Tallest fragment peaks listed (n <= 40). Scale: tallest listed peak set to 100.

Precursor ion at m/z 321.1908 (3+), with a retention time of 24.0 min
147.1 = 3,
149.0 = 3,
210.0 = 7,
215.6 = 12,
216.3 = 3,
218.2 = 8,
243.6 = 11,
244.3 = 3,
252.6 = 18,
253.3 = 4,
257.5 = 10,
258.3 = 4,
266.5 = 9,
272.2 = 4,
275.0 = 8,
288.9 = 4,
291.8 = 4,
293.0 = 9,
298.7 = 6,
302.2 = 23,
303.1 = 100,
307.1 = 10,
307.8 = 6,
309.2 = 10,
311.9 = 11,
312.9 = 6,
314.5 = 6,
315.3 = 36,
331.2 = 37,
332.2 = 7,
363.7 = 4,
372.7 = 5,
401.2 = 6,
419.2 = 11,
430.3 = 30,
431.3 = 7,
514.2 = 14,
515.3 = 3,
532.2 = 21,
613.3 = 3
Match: HHGSIVIAK (prob. 0.99)
Monoisotopic mass: 960.5505 Da | Mass error: +0.1 ppm | Share of listed intensity explained: 44% | Bond coverage: 6 of 8 | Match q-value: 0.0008 | Protein match: Dynein axonemal assembly factor 9 (Dnaaf9, Q7TT23) | Protein's organism: Mus musculus | Measured neutral mass: 960.551 Da
Fragment annotation:
y3: 331.2
parent-H2O^3+: 315.3
y4: 430.3
b5: 532.2
b5-H2O: 514.2
y4^2+: 215.6
b4: 419.2
b5-H2O^2+: 257.5
b2: 275.0
y2: 218.2
y4 isotope: 431.3
b4^2+: 210.0
b7^2+: 372.7
y5^2+: 272.2
b5-H2O isotope: 515.3
y1: 147.1

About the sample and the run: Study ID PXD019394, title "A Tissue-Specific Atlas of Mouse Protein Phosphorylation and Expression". The sample was prepared from Mus musculus. Proteolytic enzyme: trypsin. Instrument = LTQ Orbitrap; fragmentation = CID. Fragment masses are of low resolution, good to about 0.5 m/z.